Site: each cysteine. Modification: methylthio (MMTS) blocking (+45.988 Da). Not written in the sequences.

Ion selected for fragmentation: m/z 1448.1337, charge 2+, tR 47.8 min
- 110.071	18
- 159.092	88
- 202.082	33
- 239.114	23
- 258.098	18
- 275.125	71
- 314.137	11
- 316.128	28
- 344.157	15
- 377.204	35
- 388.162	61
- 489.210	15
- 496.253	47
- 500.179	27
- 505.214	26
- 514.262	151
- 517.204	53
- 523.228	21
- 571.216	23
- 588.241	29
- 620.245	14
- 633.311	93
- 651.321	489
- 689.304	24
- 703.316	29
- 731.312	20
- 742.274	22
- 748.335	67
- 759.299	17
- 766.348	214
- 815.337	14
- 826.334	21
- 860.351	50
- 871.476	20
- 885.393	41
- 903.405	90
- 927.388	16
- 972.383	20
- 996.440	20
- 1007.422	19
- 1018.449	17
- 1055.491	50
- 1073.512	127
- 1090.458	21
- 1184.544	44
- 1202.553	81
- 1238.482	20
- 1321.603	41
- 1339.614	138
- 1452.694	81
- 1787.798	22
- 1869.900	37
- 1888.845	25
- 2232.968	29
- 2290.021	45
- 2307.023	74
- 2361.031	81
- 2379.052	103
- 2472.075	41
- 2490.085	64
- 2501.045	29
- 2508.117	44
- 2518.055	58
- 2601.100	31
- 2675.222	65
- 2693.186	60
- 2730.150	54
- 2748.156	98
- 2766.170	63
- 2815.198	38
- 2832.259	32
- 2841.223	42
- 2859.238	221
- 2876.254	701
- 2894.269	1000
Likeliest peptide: SNWEAGNTFTCSVLHEGLHN(deam)HHTEK, probability 99%
Elemental formula: C123H179N37O41S2
Calculated mass: 2894.2501 Da
Mass error: +1.0 ppm
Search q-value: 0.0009
Peak assignments: 110.071: imm(H); 159.092: imm(W); 202.082: b(2); 239.114: int. HT; 275.125: int. HH; 316.128: int. WE; 344.157: int. AGNT; 377.204: y(3); 388.162: b(3); 489.210: a(4); 496.253: y(4)-H2O; 500.179: b(4)-NH3; 505.214: int. HHTE; 514.262: y(4); 517.204: b(4); 571.216: b(5)-NH3; 588.241: b(5); 633.311: y(5)-H2O; 651.321: y(5); 731.312: a(7); 742.274: b(7)-NH3; 748.335: y(6)-H2O; 759.299: b(7); 766.348: y(6); 860.351: b(8); 885.393: y(7)-H2O; 903.405: y(7); 1007.422: b(9); 1073.512: y(9); 1090.458: b(10)-H2O; 1184.544: y(10)-H2O; 1202.553: y(10); 1321.603: y(11)-H2O; 1339.614: y(11); 1452.694: y(12); 1787.798: y(15); 1888.845: y(16); 2290.021: y(20)-H2O; 2361.031: y(21)-H2O; 2379.052: y(21); 2490.085: y(22)-H2O; 2501.045: b(22)-H2O; 2508.117: y(22)

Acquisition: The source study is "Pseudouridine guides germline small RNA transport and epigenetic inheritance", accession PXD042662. The analysed material came from Arabidopsis thaliana. The sample: extract: anti-GFP immunoprecipitation. The proteins were cleaved with trypsin. Data were collected on Orbitrap Exploris 480.